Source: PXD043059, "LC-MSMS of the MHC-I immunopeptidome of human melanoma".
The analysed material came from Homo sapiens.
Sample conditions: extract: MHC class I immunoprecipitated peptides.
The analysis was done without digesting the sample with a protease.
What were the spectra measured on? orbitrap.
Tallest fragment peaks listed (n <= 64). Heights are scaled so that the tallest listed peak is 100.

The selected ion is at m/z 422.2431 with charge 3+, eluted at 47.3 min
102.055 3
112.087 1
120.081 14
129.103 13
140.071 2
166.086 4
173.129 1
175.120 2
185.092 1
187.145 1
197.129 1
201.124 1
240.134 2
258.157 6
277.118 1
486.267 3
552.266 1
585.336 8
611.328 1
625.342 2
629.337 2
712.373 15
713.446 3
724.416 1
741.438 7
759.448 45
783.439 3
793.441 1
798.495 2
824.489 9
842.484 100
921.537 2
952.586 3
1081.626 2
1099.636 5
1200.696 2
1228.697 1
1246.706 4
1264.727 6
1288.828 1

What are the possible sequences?
ETIKKLEKEF (99%)

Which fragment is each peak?
a1 = 102.06 | imm. F = 120.08 | y1 = 166.09 | y2-H2O = 277.12 | y4 = 552.27 | b6 = 713.45 | y6 = 793.44 | b7-H2O = 824.49 | b7 = 842.48 | y7 = 921.54 | b8-H2O = 952.59 | b9-H2O = 1081.63 | b9 = 1099.64